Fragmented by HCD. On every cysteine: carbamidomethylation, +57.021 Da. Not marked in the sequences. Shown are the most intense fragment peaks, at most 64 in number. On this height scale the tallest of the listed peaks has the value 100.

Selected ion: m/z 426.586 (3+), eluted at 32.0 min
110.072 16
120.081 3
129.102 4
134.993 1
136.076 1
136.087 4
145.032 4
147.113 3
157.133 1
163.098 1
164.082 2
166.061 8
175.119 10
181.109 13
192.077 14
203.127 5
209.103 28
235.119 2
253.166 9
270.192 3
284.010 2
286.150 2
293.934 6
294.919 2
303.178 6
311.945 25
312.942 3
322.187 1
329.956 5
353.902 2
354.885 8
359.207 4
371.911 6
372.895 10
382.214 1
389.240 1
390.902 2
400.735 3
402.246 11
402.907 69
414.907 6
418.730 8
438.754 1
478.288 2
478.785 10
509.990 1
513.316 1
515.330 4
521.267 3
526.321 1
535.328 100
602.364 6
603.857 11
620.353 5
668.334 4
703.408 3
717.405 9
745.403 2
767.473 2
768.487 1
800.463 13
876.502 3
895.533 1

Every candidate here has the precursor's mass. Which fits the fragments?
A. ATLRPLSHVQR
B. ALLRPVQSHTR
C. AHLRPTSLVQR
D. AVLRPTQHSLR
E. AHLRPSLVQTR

Candidate C, AHLRPTSLVQR.

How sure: 0.99
Assignments:
175.119 → y1+
303.178 → y2+
402.246 → y3+
515.330 → y4+
602.364 → y5+
703.408 → y6+
800.463 → y7+
400.735 → y7++
478.785 → y8++
535.328 → y9++
603.857 → y10++
402.907 → y10+++
209.103 → b2+
322.187 → b3+
478.288 → b4+
382.214 → b7++
876.502 → b8+
438.754 → b8++
286.150 → y2-NH3+
526.321 → y9-H2O++
181.109 → a2+
270.192 → int LR
110.072 → imm(H)